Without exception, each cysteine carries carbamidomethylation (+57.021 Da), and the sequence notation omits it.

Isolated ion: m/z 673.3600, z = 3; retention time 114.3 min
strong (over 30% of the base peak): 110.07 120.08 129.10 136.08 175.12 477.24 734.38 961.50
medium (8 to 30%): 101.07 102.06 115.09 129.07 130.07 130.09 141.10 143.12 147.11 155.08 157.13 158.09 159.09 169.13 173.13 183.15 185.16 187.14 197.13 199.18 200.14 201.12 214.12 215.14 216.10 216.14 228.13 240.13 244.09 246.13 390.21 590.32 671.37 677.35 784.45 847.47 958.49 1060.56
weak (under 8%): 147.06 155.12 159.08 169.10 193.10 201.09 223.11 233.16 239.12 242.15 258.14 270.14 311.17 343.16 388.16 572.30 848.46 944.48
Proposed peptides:
1. [+43.0058]-LSKNEVLMVNIGSLSTGGR	98%
PTMs: carbamylation on the N-terminus | Monoisotopic mass: 2017.0626 Da | Intensity explained: 54% | Cleavages seen: 9 of 18 | Neutral mass: 2017.058 Da | Order not shown by the fragments: L1-M8, T16-G18
Matched peaks: imm. E = 102.06; a1+ = 129.10; y1-NH3+ = 158.09; int TG = 159.08; int SL-CO = 173.13; y1+ = 175.12; int NI-CO = 200.14; int SL = 201.12; int VN = 214.12; int TGG = 216.10; a2+ = 216.14; int NI = 228.13; int IGS-H2O = 240.13; int NE = 244.09; int IGS = 258.14; int NEV = 343.16; y4+ = 390.21; y5+ = 477.24; y6-H2O+ = 572.30; y6+ = 590.32; b12++ = 671.37; y7+ = 677.35; y8+ = 734.38; y9+ = 847.47; y10-NH3+ = 944.48; b8+ = 958.49; y10+ = 961.50; y11+ = 1060.56

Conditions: The sample analysed here came from Homo sapiens. Proteome profiling of primary human endothelial cells and fibroblasts activated with interleukin 1-beta, fractionated into secreted, cytoplasmic and nuclear proteins and quantified label-free. This dataset holds the nuclear protein fraction of untreated (control) normal human dermal fibroblasts. Conditions of this sample: material: primary fibroblasts; treatment: untreated control; extract: nuclear protein fraction; method: LC-MS/MS Q Exactive, data-dependent, label-free. Protease used: trypsin. The peptide ions were fragmented by HCD.